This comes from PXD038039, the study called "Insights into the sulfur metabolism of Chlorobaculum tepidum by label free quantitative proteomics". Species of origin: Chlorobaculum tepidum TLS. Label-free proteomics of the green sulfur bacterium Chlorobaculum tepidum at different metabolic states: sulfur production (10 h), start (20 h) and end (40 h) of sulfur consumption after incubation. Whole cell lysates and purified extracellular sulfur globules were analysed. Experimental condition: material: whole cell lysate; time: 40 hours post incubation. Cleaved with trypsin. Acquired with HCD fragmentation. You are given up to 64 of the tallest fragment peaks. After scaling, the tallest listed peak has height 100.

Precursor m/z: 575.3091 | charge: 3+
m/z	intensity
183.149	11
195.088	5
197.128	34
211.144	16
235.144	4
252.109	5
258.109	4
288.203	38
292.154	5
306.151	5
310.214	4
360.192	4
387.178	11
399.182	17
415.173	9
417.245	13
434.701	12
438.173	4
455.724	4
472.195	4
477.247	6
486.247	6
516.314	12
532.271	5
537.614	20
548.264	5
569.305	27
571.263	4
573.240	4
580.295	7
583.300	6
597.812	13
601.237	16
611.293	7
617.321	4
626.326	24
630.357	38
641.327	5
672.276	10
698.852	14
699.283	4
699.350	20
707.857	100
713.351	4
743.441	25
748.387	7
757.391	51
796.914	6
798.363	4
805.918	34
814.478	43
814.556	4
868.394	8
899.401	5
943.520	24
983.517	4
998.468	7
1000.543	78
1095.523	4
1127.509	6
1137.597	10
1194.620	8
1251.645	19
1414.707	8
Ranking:
1. IPVYGGHGEALNVELR - 0.99
PTMs: none
Molecular formula: C77H122N22O23
Precursor error: +0.1 ppm
Backbone bonds with an ion: 14 of 15
Neutral mass: 1722.905 Da
Order not fixed by the main ion series: L15-R16
Peak assignments:
a2	183.15
GH internal	195.09
PV internal	197.13
b2	211.14
GGH internal	252.11
GEA internal	258.11
y2	288.20
b3	310.21
PVY internal	360.19
YGGH internal	415.17
y3	417.25
b9^2+	455.72
y4	516.31
y15^3+	537.61
y10^2+	569.31
y11^2+	597.81
PVYGGH internal	611.29
y12-H2O^2+	617.32
y12^2+	626.33
y5	630.36
y13-H2O^2+	698.85
y13-NH3^2+	699.35
y13^2+	707.86
y6	743.44
y14-H2O^2+	748.39
y14^2+	757.39
y15-H2O^2+	796.91
y15^2+	805.92
y7	814.48
y8	943.52
y9-NH3	983.52
y9	1000.54
y10	1137.60
y11	1194.62
y12	1251.65
y13	1414.71